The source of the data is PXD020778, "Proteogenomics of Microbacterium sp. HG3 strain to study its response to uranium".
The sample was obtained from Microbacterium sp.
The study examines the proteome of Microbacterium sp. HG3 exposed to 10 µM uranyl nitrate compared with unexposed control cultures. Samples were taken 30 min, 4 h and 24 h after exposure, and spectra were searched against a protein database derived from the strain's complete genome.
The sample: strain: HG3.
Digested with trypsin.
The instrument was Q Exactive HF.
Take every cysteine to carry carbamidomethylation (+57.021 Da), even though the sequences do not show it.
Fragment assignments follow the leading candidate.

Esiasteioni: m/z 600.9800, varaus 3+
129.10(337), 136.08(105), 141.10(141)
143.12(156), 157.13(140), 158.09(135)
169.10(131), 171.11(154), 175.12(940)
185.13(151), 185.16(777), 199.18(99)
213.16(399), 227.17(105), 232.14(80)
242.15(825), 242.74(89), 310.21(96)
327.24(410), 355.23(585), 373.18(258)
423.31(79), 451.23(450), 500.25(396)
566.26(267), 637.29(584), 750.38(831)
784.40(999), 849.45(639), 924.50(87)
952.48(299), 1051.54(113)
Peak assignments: y1 (175.12) | y3 (451.23) | y4 (566.26) | y5 (637.29) | y6 (750.38) | y7 (849.45) | b2 (213.16) | b7 (784.40) | b9 (952.48) | y1-NH3 (158.09) | a2 (185.16) | a9 (924.50) | int PA-CO (141.10) | int AV-CO (143.12) | int LA-CO (157.13) | int PA (169.10) | int AV (171.11) | int LA (185.13) | int AVLA (355.23)
Call: VLDREGNPAVLADFER
Confidence in the match: 99%
Mods: none
Molecular formula: C78H125N23O26
Calculated monoisotopic mass: 1799.9166 Da
Bonds covered: 8 of 15
From protein: SDR family NAD(P)-dependent oxidoreductase (NMQ05_16210, A0ACD4B5D3)
Residues: 92-107